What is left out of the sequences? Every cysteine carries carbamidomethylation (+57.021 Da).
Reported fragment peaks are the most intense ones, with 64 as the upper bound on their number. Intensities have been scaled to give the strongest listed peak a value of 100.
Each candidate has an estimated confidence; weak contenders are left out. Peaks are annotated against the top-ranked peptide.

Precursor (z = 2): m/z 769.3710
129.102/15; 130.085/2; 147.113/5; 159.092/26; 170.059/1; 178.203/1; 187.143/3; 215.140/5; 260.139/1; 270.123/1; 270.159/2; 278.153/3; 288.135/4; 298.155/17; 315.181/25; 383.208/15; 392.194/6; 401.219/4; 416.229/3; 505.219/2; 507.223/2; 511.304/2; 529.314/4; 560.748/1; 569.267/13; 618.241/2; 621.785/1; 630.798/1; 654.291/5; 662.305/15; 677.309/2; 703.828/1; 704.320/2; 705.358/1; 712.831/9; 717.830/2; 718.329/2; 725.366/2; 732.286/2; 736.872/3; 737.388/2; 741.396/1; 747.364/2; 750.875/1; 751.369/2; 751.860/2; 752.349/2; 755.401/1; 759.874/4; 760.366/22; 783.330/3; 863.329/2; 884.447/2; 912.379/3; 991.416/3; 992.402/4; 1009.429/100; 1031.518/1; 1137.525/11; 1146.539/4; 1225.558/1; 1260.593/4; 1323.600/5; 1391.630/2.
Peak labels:
147.11,y1 +K
278.15,y2 +M
392.19,y3 +N
507.22,y4 +D
654.29,y5 +F
783.33,y6 +E
912.38,y7 +E
1009.43,y8 +P
505.22,y8^2
1137.53,y9 +K
569.27,y9^2
1323.60,y10 +W
662.31,y10^2
712.83,y11^2 +T
215.14,b2 +LT
401.22,b3 +W
529.31,b4 +K
755.40,b6 +PE
884.45,b7 +E
1031.52,b8 +F
1146.54,b9 +D
1260.59,b10 +N
630.80,b10^2
1391.63,b11 +M
129.10,y1-H2O
130.09,y1-NH3
991.42,y8-H2O
992.40,y8-NH3
560.75,y9-NH3^2
703.83,y11-H2O^2
704.32,y11-NH3^2
383.21,b3-H2O
511.30,b4-H2O
737.39,b6-H2O
621.79,b10-H2O^2
187.14,a2
760.37,parent-H2O^2
260.14,internal TW-CO
270.12,internal TW-H2O
288.14,internal TW
315.18,internal WK
416.23,internal TWK
618.24,internal PEEFD
732.29,internal PEEFDN
159.09,immonium W
Proposed peptides:
* LTWKPEEFDNMK, probability 99%
Theoretical neutral mass: 1536.7283 Da | Precursor error: -0.5 ppm | Intensity explained: 87% | Bonds covered: 11 of 11 | Measured neutral mass: 1536.727 Da

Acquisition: Note that fragmentation was by HCD. The sample consists of synthetic peptides.